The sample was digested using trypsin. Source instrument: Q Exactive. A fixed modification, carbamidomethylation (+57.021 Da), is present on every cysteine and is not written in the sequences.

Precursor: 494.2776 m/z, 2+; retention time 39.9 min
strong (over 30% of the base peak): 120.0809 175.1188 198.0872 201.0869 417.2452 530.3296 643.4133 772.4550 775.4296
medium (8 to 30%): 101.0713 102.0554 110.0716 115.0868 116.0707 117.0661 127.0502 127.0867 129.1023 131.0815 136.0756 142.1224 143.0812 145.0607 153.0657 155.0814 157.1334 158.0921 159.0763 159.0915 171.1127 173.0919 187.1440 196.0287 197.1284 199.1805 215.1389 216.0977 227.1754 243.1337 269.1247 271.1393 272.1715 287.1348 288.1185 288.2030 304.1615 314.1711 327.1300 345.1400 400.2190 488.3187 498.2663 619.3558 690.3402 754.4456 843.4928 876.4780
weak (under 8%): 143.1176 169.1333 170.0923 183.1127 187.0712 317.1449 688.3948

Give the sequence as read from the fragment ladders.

The precursor, m/z 494.2776 with charge state 2+, has neutral mass 986.541 Da.

Series: y; read from: C-terminus; start: water plus a proton (19.018):
y1 175.1188: +156.1010 = R
y2 304.1615: +129.0427 = E
y3 417.2452: +113.0837 = L/I
y4 530.3296: +113.0844 = L/I
y5 643.4133: +113.0837 = L/I
y6 772.4550: +129.0417 = E
y7 843.4928: +71.0378 = A
Taking the last y ion from MH+ leaves 144.06 = a gap consistent with G + S

b series, reading in from the N-terminus, initial value a proton (1.007):
b2 145.0607: +144.0534 = a gap consistent with G + S
b3 216.0977: +71.0370 = A
b4 345.1400: +129.0423 = E

Partial sequence: [gap 144.0534]AELLLER. L stands for leucine or isoleucine, which have the same mass.

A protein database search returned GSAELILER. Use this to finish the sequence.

144.0534 = GS (calculated 144.053)
Its calculated mass is 986.540 Da, and the precursor gives 986.541.

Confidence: 0.99
Annotated peaks:
175.12: y1
304.16: y2
417.25: y3
530.33: y4
643.41: y5
772.46: y6
843.49: y7
145.06: b2
216.10: b3
345.14: b4
158.09: y1-NH3
287.13: y2-NH3
400.22: y3-NH3
754.45: y6-H2O
127.05: b2-H2O
198.09: b3-H2O
327.13: b4-H2O
117.07: a2
317.14: a4
131.08: int(SA-CO)
159.08: int(SA)
173.09: int(AE-CO)
199.18: int(LI-CO)
201.09: int(AE)
215.14: int(EL-CO)
227.18: int(LI)
243.13: int(EL)
288.12: int(SAE)
314.17: int(AEL)
102.06: imm. E